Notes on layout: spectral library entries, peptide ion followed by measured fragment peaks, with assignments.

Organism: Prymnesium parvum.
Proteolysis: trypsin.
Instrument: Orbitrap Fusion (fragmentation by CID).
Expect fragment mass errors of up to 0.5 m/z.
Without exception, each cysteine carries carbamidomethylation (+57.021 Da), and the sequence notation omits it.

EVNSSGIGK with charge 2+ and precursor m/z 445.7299
- 158.13 = 9%
- 175.16 = 32%
- 183.04 = 8%
- 186.13 = 10% y2-H2O+
- 201.10 = 8% a2+
- 204.11 = 28% y2+
- 205.04 = 8%
- 217.97 = 7%
- 229.05 = 13% b2+
- 234.10 = 24%
- 246.12 = 11%
- 272.12 = 10%
- 288.23 = 29%
- 289.17 = 75%
- 292.15 = 12%
- 317.24 = 21% y3+
- 326.12 = 10% b3-NH3+
- 332.13 = 8%
- 374.23 = 13% y4+
- 375.18 = 6%
- 411.17 = 15%
- 412.10 = 10%
- 416.17 = 8%
- 428.28 = 100%
- 428.74 = 42%
- 429.29 = 81%
- 429.99 = 12%
- 437.24 = 52%
- 437.73 = 50%
- 438.27 = 8%
- 461.27 = 13% y5+
- 462.22 = 9%
- 549.48 = 7%
- 576.30 = 30%
- 600.35 = 15%
- 663.30 = 20%
- 669.48 = 9%
- 670.54 = 7%
- 671.26 = 9%
- 675.43 = 6%
Confidence: secure